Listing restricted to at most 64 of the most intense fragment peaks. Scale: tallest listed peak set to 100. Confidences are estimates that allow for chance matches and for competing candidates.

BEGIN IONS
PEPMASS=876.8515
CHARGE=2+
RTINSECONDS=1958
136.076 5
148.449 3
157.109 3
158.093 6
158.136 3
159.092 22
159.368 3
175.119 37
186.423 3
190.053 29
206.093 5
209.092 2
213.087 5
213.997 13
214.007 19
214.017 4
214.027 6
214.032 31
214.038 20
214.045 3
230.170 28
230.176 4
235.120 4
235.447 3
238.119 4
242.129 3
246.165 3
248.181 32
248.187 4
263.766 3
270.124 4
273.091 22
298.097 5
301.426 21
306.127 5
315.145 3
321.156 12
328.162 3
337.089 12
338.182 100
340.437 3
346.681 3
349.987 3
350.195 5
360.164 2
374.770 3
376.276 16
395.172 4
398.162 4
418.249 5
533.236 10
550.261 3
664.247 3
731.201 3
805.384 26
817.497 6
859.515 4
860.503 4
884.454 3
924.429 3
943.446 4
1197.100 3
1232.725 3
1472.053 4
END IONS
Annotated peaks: 136.076 [imm(Y)], 157.109 [y1-H2O], 158.093 [y1-NH3], 159.092 [imm(W)], 175.119 [y1], 190.053 [b1], 213.087 [int(PD)], 235.120 [int(HP)], 273.091 [b2-CH4SO], 298.097 [int(C(+57.02)H)], 315.145 [int(WQ)], 321.156 [y2-NH3], 337.089 [b2], 338.182 [y2], 533.236 [y4-NH3], 550.261 [y4], 805.384 [y7], 924.429 [y8-H2O]
Peptide call: (+42.01)-M(+15.99)M(+15.99)WQC(+57.02)HPSAPDYR (prob. 99%)
Formula: C74H105N21O23S3
Calculated mass: 1751.6854 Da
Share of listed intensity explained: 50%
Backbone bonds with an ion: 6 of 12
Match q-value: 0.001
Measured neutral mass: 1751.688 Da
Residues whose order the peaks leave open: W3-H6, P7-A9, P10-D11

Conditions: The biological source of the sample is Mus musculus. Recorded for this sample: run type: fraction series; material: hippocampus; time: 12 months of age; extract: RIPA-insoluble fraction (8 M urea, 2% SDS); tmt mix: wild type and N40K transgenic; fraction: 35. Enzyme: trypsin. Recorded with HCD fragmentation (instrument: Q Exactive HF).